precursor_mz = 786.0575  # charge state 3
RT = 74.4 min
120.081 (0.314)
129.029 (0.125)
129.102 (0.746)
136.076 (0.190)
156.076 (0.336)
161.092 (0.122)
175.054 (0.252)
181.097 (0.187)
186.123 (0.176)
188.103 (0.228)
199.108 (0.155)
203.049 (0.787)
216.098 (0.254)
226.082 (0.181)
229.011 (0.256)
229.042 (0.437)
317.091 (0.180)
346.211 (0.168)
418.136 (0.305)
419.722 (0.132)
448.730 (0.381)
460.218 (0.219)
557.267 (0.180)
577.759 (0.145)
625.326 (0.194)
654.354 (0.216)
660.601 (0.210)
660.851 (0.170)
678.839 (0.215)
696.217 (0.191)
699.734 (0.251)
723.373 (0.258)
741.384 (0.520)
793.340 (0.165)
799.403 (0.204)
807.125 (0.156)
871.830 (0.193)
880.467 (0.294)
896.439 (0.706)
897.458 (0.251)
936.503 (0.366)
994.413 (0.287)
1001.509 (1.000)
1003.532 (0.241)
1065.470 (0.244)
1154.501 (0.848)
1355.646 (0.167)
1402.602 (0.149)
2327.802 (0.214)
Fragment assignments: y1 at 156.076; y6 at 625.326; y8 at 799.403; y9 at 896.439; y9++ at 448.730; y13 at 1355.646; b2 at 186.123; b8 at 654.354; b9 at 741.384; b10++ at 419.722; b11 at 1001.509; b9-H2O at 723.373; internal-GSA at 216.098; internal-PTFN at 460.218; internal-PTFNP at 557.267; imm. F at 120.081; imm. Y at 136.076
Top candidate: KGGPGSAVSPYPTFNPSSDVAALH
Confidence: probable, 90%
Modified residues: none
Calculated mass: 2355.1495 Da
Precursor error: +0.5 ppm
Matched intensity: 38%
Backbone bonds with an ion: 9 of 23
Protein: Annexin A1 (ANXA1, P04083)
Organism: Homo sapiens
Order not shown by the fragments: K1-G2, G3-V8, P12-N15, D19-L23

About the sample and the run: The analysed material came from Homo sapiens. Sample details: material: frontal cortex; clinical group: Alzheimer's disease. Proteins were proteolysed with Lys-N. Acquisition details: instrument Orbitrap Eclipse, fragmentation HCD.